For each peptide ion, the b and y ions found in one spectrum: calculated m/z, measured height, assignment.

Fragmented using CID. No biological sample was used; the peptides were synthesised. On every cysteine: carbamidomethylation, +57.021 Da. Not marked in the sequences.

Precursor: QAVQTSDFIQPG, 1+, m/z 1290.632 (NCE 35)
[
414.235 | 7 (y4)
427.230 | 7 (b4)
528.278 | 5 (b5)
561.303 | 9 (y5)
615.310 | 11 (b6)
676.330 | 3 (y6)
730.337 | 28 (b7)
763.362 | 12 (y7)
864.410 | 7 (y8)
877.405 | 91 (b8)
990.489 | 376 (b9)
992.468 | 17 (y9)
1091.537 | 7 (y10)
1118.548 | 999 (b10)
1162.574 | 1 (y11)
1215.600 | 29 (b11)
]

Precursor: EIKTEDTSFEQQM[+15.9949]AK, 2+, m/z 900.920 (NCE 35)
[
365.185 | 35 (y3)
371.229 | 65 (b3)
449.210 | 12 (y7(2+))
472.277 | 30 (b4)
493.244 | 64 (y4)
526.251 | 24 (b9(2+))
543.250 | 25 (y9(2+))
590.772 | 25 (b10(2+))
600.764 | 37 (y10(2+))
601.319 | 101 (b5)
621.302 | 190 (y5)
654.801 | 27 (b11(2+))
716.346 | 370 (b6)
718.831 | 57 (b12(2+))
750.345 | 317 (y6)
779.856 | 571 (y13(2+))
792.348 | 84 (b13(2+))
817.394 | 62 (b7)
827.867 | 263 (b14(2+))
836.398 | 999 (y14(2+))
904.426 | 24 (b8)
984.445 | 237 (y8)
1051.494 | 82 (b9)
1085.493 | 905 (y9)
1180.537 | 127 (b10)
1200.520 | 412 (y10)
1308.595 | 76 (b11)
1329.563 | 308 (y11)
1430.610 | 490 (y12)
1436.654 | 39 (b12)
1558.705 | 25 (y13)
1583.689 | 39 (b13)
1654.726 | 33 (b14)
1671.789 | 11 (y14)
]

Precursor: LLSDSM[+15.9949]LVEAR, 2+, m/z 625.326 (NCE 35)
[
175.119 | 3 (y1)
227.175 | 135 (b2)
246.156 | 117 (y2)
294.179 | 2 (y5(2+))
314.207 | 32 (b3)
375.199 | 401 (y3)
411.213 | 43 (y7(2+))
429.234 | 47 (b4)
468.726 | 6 (y8(2+))
474.267 | 174 (y4)
512.242 | 256 (y9(2+))
516.266 | 28 (b5)
568.784 | 120 (y10(2+))
587.351 | 121 (y5)
663.302 | 39 (b6)
734.387 | 84 (y6)
776.386 | 90 (b7)
821.419 | 148 (y7)
875.454 | 239 (b8)
936.445 | 117 (y8)
1004.497 | 112 (b9)
1023.478 | 999 (y9)
1075.534 | 50 (b10)
1136.562 | 12 (y10)
]

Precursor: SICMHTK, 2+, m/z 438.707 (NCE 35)
[
147.113 | 17 (y1)
201.123 | 170 (b2)
248.160 | 79 (y2)
315.130 | 2 (b5(2+))
338.649 | 241 (y5(2+))
361.154 | 146 (b3)
385.219 | 76 (y3)
395.191 | 46 (y6(2+))
492.194 | 8 (b4)
516.260 | 197 (y4)
629.253 | 104 (b5)
676.291 | 999 (y5)
730.301 | 40 (b6)
789.375 | 3 (y6)
]

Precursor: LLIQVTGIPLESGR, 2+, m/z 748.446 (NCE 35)
[
227.175 | 20 (b2)
232.140 | 5 (y2)
319.172 | 31 (y3)
340.259 | 19 (b3)
386.222 | 1 (y7(2+))
448.215 | 22 (y4)
468.318 | 39 (b4)
561.299 | 11 (y5)
567.386 | 144 (b5)
578.820 | 67 (y11(2+))
635.362 | 143 (y12(2+))
658.352 | 999 (y6)
668.434 | 137 (b6)
691.904 | 7 (y13(2+))
725.456 | 107 (b7)
771.436 | 106 (y7)
828.457 | 376 (y8)
838.540 | 620 (b8)
929.505 | 450 (y9)
935.592 | 5 (b9)
1028.573 | 164 (y10)
1048.677 | 17 (b10)
1156.632 | 96 (y11)
1177.719 | 33 (b11)
1264.751 | 10 (b12)
1269.716 | 20 (y12)
1321.773 | 4 (b13)
]

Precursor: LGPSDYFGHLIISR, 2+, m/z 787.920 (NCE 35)
[
262.151 | 58 (y2)
268.166 | 4 (b3)
355.198 | 16 (b4)
375.235 | 102 (y3)
398.245 | 15 (y7(2+))
470.225 | 65 (b5)
488.319 | 169 (y4)
553.311 | 46 (y9(2+))
601.403 | 150 (y5)
610.825 | 39 (y10(2+))
633.288 | 38 (b6)
654.341 | 44 (y11(2+))
657.348 | 52 (b12(2+))
700.864 | 29 (b13(2+))
702.867 | 999 (y12(2+))
731.378 | 432 (y13(2+))
738.462 | 153 (y6)
795.484 | 306 (y7)
837.378 | 21 (b8)
942.552 | 296 (y8)
974.437 | 85 (b9)
1087.521 | 150 (b10)
1105.615 | 280 (y9)
1200.605 | 152 (b11)
1220.642 | 83 (y10)
1307.674 | 40 (y11)
1313.689 | 89 (b12)
1400.721 | 45 (b13)
1404.727 | 6 (y12)
]

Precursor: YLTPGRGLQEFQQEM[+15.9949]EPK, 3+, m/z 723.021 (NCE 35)
[
244.166 | 17 (y2)
277.155 | 118 (b2)
325.147 | 3 (y5(2+))
373.203 | 16 (b7(2+))
373.208 | 16 (y3)
378.202 | 135 (b3)
389.176 | 20 (y6(2+))
453.205 | 24 (y7(2+))
475.255 | 5 (b4)
493.775 | 34 (b9(2+))
520.244 | 39 (y4)
526.740 | 25 (y8(2+))
558.296 | 10 (b10(2+))
649.286 | 90 (y5)
655.290 | 29 (y10(2+))
695.859 | 128 (b12(2+))
711.832 | 114 (y11(2+))
740.343 | 4 (y12(2+))
745.399 | 6 (b7)
759.889 | 92 (b13(2+))
777.345 | 133 (y6)
818.393 | 2 (y13(2+))
846.904 | 64 (y14(2+))
858.483 | 22 (b8)
895.431 | 919 (y15(2+))
905.403 | 116 (y7)
945.954 | 999 (y16(2+))
962.449 | 140 (b16(2+))
986.542 | 13 (b9)
1002.496 | 27 (y17(2+))
1010.975 | 10 (b17(2+))
1052.472 | 36 (y8)
1115.584 | 11 (b10)
1181.514 | 17 (y9)
1262.653 | 10 (b11)
1309.573 | 7 (y10)
1390.711 | 11 (b12)
]

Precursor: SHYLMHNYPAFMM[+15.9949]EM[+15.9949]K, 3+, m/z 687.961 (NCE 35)
[
212.099 | 5 (y3(2+))
225.098 | 137 (b2)
251.126 | 6 (b4(2+))
294.148 | 41 (y2)
351.137 | 4 (y5(2+))
385.176 | 137 (b6(2+))
388.162 | 76 (b3)
423.191 | 12 (y3)
424.671 | 48 (y6(2+))
442.198 | 553 (b7(2+))
501.246 | 83 (b4)
508.716 | 548 (y8(2+))
523.729 | 559 (b8(2+))
570.226 | 56 (y4)
572.256 | 123 (b9(2+))
590.248 | 81 (y9(2+))
607.774 | 158 (b10(2+))
632.286 | 81 (b5)
647.269 | 17 (y10(2+))
681.308 | 55 (b11(2+))
701.267 | 90 (y5)
715.799 | 63 (y11(2+))
746.829 | 33 (b12(2+))
769.345 | 82 (b6)
781.319 | 32 (y12(2+))
820.346 | 39 (b13(2+))
837.861 | 155 (y13(2+))
848.335 | 174 (y6)
883.388 | 67 (b7)
884.868 | 145 (b14(2+))
919.372 | 999 (y7)
919.393 | 999 (y14(2+))
958.385 | 35 (b15(2+))
1016.425 | 769 (y8)
1046.451 | 272 (b8)
1143.504 | 9 (b9)
1179.488 | 64 (y9)
1214.541 | 18 (b10)
1293.531 | 26 (y10)
1361.609 | 5 (b11)
1492.650 | 4 (b12)
]

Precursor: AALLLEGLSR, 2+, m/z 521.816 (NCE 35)
[
175.119 | 83 (y1)
256.166 | 294 (b3)
262.151 | 437 (y2)
281.153 | 9 (y5(2+))
337.695 | 2 (y6(2+))
369.250 | 407 (b4)
375.235 | 158 (y3)
394.237 | 20 (y7(2+))
432.257 | 724 (y4)
450.779 | 437 (y8(2+))
482.334 | 537 (b5)
486.298 | 56 (y9(2+))
561.299 | 761 (y5)
611.376 | 623 (b6)
668.398 | 187 (b7)
674.383 | 999 (y6)
781.482 | 494 (b8)
787.467 | 384 (y7)
868.514 | 221 (b9)
900.551 | 77 (y8)
971.588 | 2 (y9)
]

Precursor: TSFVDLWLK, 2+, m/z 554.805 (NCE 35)
[
189.087 | 150 (b2)
260.197 | 48 (y2)
336.155 | 110 (b3)
435.224 | 106 (b4)
446.276 | 96 (y3)
460.766 | 354 (y7(2+))
504.282 | 38 (y8(2+))
559.360 | 11 (y4)
663.335 | 40 (b6)
674.387 | 377 (y5)
773.456 | 546 (y6)
849.414 | 41 (b7)
920.524 | 999 (y7)
962.498 | 71 (b8)
1007.556 | 30 (y8)
]

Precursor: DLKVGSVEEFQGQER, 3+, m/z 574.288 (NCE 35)
[
175.119 | 44 (y1)
179.110 | 2 (b3(2+))
229.118 | 66 (b2)
245.124 | 16 (y4(2+))
257.155 | 5 (b5(2+))
304.162 | 75 (y2)
309.154 | 62 (y5(2+))
350.205 | 20 (b7(2+))
357.213 | 129 (b3)
382.688 | 156 (y6(2+))
414.727 | 73 (b8(2+))
432.220 | 63 (y3)
447.209 | 93 (y7(2+))
456.282 | 43 (b4)
479.248 | 206 (b9(2+))
489.242 | 830 (y4)
511.731 | 144 (y8(2+))
513.303 | 9 (b5)
552.782 | 222 (b10(2+))
561.265 | 94 (y9(2+))
600.335 | 113 (b6)
604.781 | 37 (y10(2+))
617.300 | 999 (y5)
633.291 | 76 (y11(2+))
645.322 | 86 (b12(2+))
682.826 | 72 (y12(2+))
699.404 | 84 (b7)
709.352 | 100 (b13(2+))
746.873 | 343 (y13(2+))
764.369 | 172 (y6)
773.873 | 78 (b14(2+))
803.415 | 101 (y14(2+))
828.446 | 89 (b8)
893.411 | 42 (y7)
957.489 | 139 (b9)
1022.454 | 7 (y8)
1104.557 | 108 (b10)
1265.576 | 2 (y11)
1289.637 | 10 (b12)
]

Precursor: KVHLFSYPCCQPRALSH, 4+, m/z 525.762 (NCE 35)
[
156.077 | 62 (y1)
183.118 | 10 (b3(2+))
195.115 | 3 (y5(3+))
209.132 | 1 (b5(3+))
214.119 | 2 (y4(2+))
227.466 | 9 (y6(3+))
228.171 | 13 (b2)
238.143 | 1 (b6(3+))
243.109 | 17 (y2)
270.152 | 8 (y7(3+))
292.169 | 2 (y5(2+))
292.497 | 2 (b7(3+))
313.195 | 42 (b5(2+))
323.496 | 8 (y8(3+))
324.848 | 14 (b8(3+))
340.696 | 23 (y6(2+))
356.193 | 12 (y3)
356.711 | 35 (b6(2+))
365.230 | 27 (b3)
376.839 | 22 (y9(3+))
378.192 | 20 (b9(3+))
404.725 | 39 (y7(2+))
409.190 | 894 (y10(3+))
427.230 | 22 (y4)
431.535 | 12 (b10(3+))
438.242 | 533 (b7(2+))
463.545 | 117 (y11(3+))
474.222 | 43 (b11(3+))
478.314 | 53 (b4)
484.740 | 105 (y8(2+))
486.769 | 46 (b8(2+))
492.555 | 31 (y12(3+))
506.572 | 60 (b12(3+))
541.578 | 17 (y13(3+))
564.755 | 108 (y9(2+))
579.273 | 25 (y14(3+))
582.285 | 13 (b14(3+))
613.282 | 999 (y10(2+))
619.980 | 31 (b15(3+))
624.959 | 6 (y15(3+))
625.382 | 27 (b5)
646.799 | 8 (b10(2+))
657.982 | 46 (y16(3+))
680.384 | 13 (y6)
694.814 | 108 (y11(2+))
710.829 | 79 (b11(2+))
712.414 | 42 (b6)
738.330 | 132 (y12(2+))
759.355 | 22 (b12(2+))
808.442 | 17 (y7)
811.864 | 19 (y13(2+))
868.406 | 8 (y14(2+))
875.477 | 114 (b7)
929.466 | 3 (b15(2+))
968.473 | 10 (y8)
1132.561 | 1 (b9)
1225.557 | 2 (y10)
1292.591 | 1 (b10)
]

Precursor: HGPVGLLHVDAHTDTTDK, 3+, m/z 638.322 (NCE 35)
[
195.088 | 113 (b2)
196.108 | 9 (b4(2+))
232.621 | 4 (y4(2+))
262.140 | 72 (y2)
281.161 | 10 (b6(2+))
290.135 | 16 (y5(2+))
292.140 | 5 (b3)
337.703 | 30 (b7(2+))
363.187 | 56 (y3)
391.209 | 88 (b4)
406.232 | 464 (b8(2+))
409.188 | 63 (y7(2+))
444.707 | 136 (y8(2+))
448.230 | 52 (b5)
464.235 | 267 (y4)
502.220 | 76 (y9(2+))
513.280 | 339 (b10(2+))
548.799 | 191 (b11(2+))
551.754 | 132 (y10(2+))
561.314 | 205 (b6)
579.262 | 158 (y5)
617.328 | 433 (b12(2+))
620.284 | 988 (y11(2+))
667.852 | 67 (b13(2+))
674.398 | 336 (b7)
676.826 | 92 (y12(2+))
680.310 | 104 (y6)
725.365 | 446 (b14(2+))
733.368 | 69 (y13(2+))
761.878 | 111 (y14(2+))
811.413 | 229 (y15(2+))
811.457 | 229 (b8)
817.369 | 273 (y7)
826.413 | 74 (b16(2+))
859.939 | 999 (y16(2+))
883.926 | 181 (b17(2+))
888.406 | 912 (y8)
888.450 | 912 (y17(2+))
910.526 | 45 (b9)
1003.433 | 425 (y9)
1025.553 | 72 (b10)
1096.590 | 32 (b11)
1102.501 | 153 (y10)
1233.649 | 6 (b12)
1239.560 | 38 (y11)
1522.750 | 9 (y14)
]

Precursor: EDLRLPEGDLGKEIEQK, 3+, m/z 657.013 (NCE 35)
[
202.611 | 2 (y3(2+))
245.077 | 8 (b2)
259.153 | 39 (y4(2+))
275.171 | 190 (y2)
314.177 | 4 (b5(2+))
358.161 | 3 (b3)
362.703 | 3 (b6(2+))
387.721 | 61 (y6(2+))
404.214 | 31 (y3)
416.232 | 149 (y7(2+))
427.224 | 11 (b7(2+))
455.735 | 8 (b8(2+))
472.774 | 999 (y8(2+))
513.249 | 38 (b9(2+))
514.262 | 94 (b4)
517.298 | 172 (y4)
530.288 | 56 (y9(2+))
558.798 | 407 (y10(2+))
569.791 | 244 (b10(2+))
598.301 | 47 (b11(2+))
623.320 | 12 (y11(2+))
627.346 | 192 (b5)
646.341 | 305 (y5)
662.349 | 34 (b12(2+))
671.846 | 120 (y12(2+))
724.399 | 16 (b6)
726.870 | 166 (b13(2+))
728.388 | 67 (y13(2+))
774.436 | 97 (y6)
783.412 | 125 (b14(2+))
806.439 | 18 (y14(2+))
831.457 | 315 (y7)
847.933 | 703 (b15(2+))
853.441 | 246 (b7)
862.981 | 29 (y15(2+))
910.463 | 37 (b8)
911.963 | 89 (b16(2+))
944.541 | 81 (y8)
1025.490 | 490 (b9)
1059.568 | 13 (y9)
1116.589 | 27 (y10)
1138.574 | 156 (b10)
1195.595 | 104 (b11)
1245.632 | 7 (y11)
1455.769 | 2 (y13)
]